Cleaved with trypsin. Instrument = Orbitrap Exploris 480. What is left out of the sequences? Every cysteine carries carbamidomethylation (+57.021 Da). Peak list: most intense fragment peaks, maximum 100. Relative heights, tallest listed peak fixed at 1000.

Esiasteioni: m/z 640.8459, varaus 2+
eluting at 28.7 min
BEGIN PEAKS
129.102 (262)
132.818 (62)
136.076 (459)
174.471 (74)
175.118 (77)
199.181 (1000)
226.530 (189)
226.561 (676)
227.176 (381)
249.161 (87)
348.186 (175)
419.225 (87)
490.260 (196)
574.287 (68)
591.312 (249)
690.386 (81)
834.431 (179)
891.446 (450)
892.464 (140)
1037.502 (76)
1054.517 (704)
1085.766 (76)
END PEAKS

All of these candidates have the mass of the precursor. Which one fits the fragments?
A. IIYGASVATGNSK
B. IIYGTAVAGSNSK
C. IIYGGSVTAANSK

Answer: C
Count the b and y ions that match: 5 for A, 5 for B and 9 for C.

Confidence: 99%
Ion assignments:
129.10	y1-H2O+
136.08	Imm-Y
199.18	a2+
227.18	b2+
348.19	y3+
419.23	y4+
490.26	y5+
574.29	y6-NH3+
591.31	b6+
690.39	b7+
834.43	y9+
891.45	y10+
1037.50	y11-NH3+
1054.52	y11+